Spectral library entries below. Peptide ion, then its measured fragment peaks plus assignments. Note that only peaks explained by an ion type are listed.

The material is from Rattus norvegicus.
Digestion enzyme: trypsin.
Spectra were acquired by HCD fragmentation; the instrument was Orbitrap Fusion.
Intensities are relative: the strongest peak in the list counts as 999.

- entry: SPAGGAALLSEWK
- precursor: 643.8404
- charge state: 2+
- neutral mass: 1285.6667
# mz|Abund|Ion
147.1132|181|y(1)
157.0970|850|a(2)
159.0919|231|imm W
185.0918|799|b(2)
238.1184|165|b(3)-18
256.1284|305|b(3)
333.1921|376|y(2)
549.2630|359|y(4)
600.3251|582|y(12)^2
662.3512|280|y(5)
775.4444|276|y(6)
846.4760|310|y(7)
974.5268|338|y(9)
1031.5532|999|y(10)
1102.5894|899|y(11)
Estimated probability: 99%

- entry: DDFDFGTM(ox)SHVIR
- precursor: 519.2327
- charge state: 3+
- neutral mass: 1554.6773
# mz|Abund|Ion
110.0714|34|imm H
120.0807|999|imm F
159.0764|41|internal-GT
175.1187|136|y(1)
203.0660|169|a(2)
231.0609|260|b(2)
235.1079|312|internal-DF-28
263.1022|171|internal-DF
288.2032|135|y(2)
306.1840|24|y(5)^2
320.1237|40|internal-DFG
347.7041|30|y(6)-64^2
360.1169|25|b(3)-18
378.1288|46|b(3)
379.7025|67|y(6)^2
387.2700|73|y(3)
398.2267|27|y(7)-64^2
421.2230|44|y(7)-18^2
426.7386|113|y(8)-64^2
430.2244|83|y(7)^2
449.7312|98|y(8)-18^2
458.7365|292|y(8)^2
493.1574|39|b(4)
500.2743|105|y(9)-64^2
523.2683|82|y(9)-18^2
524.3369|90|y(4)
532.2704|271|y(9)^2
557.7872|72|y(10)-64^2
580.7801|68|y(10)-18^2
589.7866|172|y(10)^2
611.3625|187|y(5)
663.3190|38|y(11)^2
694.4009|62|y(6)-64
758.3975|88|y(6)
852.4681|107|y(8)-64
859.4531|34|y(7)
1063.5380|26|y(9)
Estimated probability: 99%

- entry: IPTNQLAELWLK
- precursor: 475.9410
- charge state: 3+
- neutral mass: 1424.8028
# mz|Abund|Ion
129.1015|78|y(1)-18
130.0864|94|y(1)-17
147.1129|183|y(1)
159.0914|305|imm W
185.1289|35|internal-LA
201.0872|78|internal-AE
243.1065|37|internal-NQ
243.1343|54|internal-EL
260.1974|258|y(2)
272.1767|44|internal-LW-28
300.1707|95|internal-LW
313.1506|78|internal-PTN
314.1709|136|internal-LAE
426.2342|150|b(4)
441.2073|211|internal-PTNQ
446.2754|279|y(3)
500.2514|79|internal-AELW
537.2644|106|b(5)-17
554.2925|999|b(5)
559.3591|209|y(4)
667.3824|167|b(6)
670.3926|116|y(5)-18
688.4025|532|y(5)
759.4382|605|y(6)
867.4531|65|b(8)
872.5224|66|y(7)
Estimated probability: 99%